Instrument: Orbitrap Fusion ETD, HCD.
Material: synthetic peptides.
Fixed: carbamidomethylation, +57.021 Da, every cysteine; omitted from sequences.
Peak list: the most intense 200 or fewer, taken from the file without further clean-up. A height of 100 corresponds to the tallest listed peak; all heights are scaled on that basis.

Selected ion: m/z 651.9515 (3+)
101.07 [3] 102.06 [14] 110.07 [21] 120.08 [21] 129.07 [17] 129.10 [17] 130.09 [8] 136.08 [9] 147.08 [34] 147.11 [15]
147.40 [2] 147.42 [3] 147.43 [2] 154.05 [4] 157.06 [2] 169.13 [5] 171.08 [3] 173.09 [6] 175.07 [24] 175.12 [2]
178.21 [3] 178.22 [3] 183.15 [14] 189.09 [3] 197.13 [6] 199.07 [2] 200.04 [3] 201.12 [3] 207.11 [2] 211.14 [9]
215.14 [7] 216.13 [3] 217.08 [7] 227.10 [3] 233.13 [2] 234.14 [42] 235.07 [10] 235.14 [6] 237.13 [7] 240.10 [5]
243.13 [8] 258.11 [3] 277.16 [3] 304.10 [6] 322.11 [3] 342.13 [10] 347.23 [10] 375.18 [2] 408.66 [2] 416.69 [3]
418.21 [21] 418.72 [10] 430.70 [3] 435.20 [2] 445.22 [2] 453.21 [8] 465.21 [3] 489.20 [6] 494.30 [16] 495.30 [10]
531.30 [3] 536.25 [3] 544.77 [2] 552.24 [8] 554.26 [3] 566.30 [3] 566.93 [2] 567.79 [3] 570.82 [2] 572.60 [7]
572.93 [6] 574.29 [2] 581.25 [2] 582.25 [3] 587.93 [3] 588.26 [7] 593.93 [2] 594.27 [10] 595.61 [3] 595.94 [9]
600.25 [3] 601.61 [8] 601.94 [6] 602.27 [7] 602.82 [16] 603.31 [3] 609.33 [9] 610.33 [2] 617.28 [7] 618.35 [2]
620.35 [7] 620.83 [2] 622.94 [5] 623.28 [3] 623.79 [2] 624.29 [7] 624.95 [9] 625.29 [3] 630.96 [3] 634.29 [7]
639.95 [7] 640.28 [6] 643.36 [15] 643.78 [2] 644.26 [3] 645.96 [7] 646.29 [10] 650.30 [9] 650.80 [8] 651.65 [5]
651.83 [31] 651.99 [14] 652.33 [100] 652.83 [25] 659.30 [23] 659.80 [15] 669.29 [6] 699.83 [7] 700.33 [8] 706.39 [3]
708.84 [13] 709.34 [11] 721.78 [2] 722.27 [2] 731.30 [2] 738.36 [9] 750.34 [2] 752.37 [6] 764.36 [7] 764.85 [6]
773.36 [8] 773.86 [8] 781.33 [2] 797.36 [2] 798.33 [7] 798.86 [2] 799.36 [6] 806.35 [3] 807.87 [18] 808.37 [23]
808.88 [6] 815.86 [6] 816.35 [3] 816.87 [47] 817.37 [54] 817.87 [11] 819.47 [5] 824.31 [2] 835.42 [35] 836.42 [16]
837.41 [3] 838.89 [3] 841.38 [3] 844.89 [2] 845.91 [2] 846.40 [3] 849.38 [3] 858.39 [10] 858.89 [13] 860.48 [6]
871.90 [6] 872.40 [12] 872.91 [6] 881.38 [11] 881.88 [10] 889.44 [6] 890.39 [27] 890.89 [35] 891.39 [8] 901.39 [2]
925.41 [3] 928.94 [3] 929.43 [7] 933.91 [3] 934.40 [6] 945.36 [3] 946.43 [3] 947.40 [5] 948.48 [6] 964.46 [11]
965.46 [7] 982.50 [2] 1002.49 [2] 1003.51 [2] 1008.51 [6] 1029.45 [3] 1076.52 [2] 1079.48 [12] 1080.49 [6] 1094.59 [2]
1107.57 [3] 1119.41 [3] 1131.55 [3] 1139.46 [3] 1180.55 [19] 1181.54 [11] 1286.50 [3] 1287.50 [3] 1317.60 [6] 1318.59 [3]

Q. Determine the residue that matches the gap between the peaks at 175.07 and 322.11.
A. gap=147.04; residue=methionine (M) with oxidation; residue mass=147.04

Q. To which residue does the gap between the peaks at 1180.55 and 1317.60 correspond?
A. Observed 137.05, residue mass 137.06, matched to histidine (H).

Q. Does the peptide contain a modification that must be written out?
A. Yes, this peptide has oxidation on M3.

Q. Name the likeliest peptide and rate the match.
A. SSM[+15.9949]SEVHTDEPEDFISK, probability 99%

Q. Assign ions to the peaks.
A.
817.37 y14++ M+1
816.87 y14++
234.14 y2
835.42 y7
890.89 y15++ M+1
147.08 a2
890.39 y15++
175.07 b2
659.30 y11++
808.37 y14-NH3++
418.21 y7++
110.07 Imm-H
120.08 Imm-F
1180.55 y10
807.87 y14-H2O++
129.10 y1-H2O
836.42 y7 M+1
494.30 y4
147.11 y1
659.80 y11++ M+1
102.06 Imm-E
858.89 y15-CH4SO++ M+1
708.84 y12++
881.38 y15-H2O++
709.34 y12++ M+1
817.87 y14++ M+2
964.46 y8
1181.54 y10 M+1
342.13 int(DEP)
495.30 y4 M+1
347.23 y3
881.88 y15-H2O++ M+1
418.72 y7++ M+1
235.07 int(SM[+15.9949])
858.39 y15-CH4SO++
609.33 y5
650.30 y11-H2O++
700.33 y12-NH3++
650.80 y11-H2O++ M+1
773.36 y13++
891.39 y15++ M+2
130.09 y1-NH3
453.21 int(SEVH)
773.86 y13++ M+1
965.46 y8 M+1
237.13 int(VH)
764.36 y13-H2O++
217.08 int(SE)
699.83 y12-H2O++
602.27 int(PEDFI)
304.10 b3-H2O
808.88 y14-NH3++ M+1
1317.60 y11
235.14 y2 M+1
764.85 y13-H2O++ M+1
934.40 y16++ M+1
489.20 int(PEDF)
622.94 y16+++
227.10 int(EP)
216.13 y2-H2O
623.28 y16+++ M+1
201.12 int(IS)
933.91 y16++
258.11 b3-CH4SO
1318.59 y11 M+1
837.41 y7 M+2
189.09 int(SE-CO)
322.11 b3
593.93 y15+++
199.07 int(SE-H2O)
610.33 y5 M+1
721.78 b13-H2O++
157.06 b2-H2O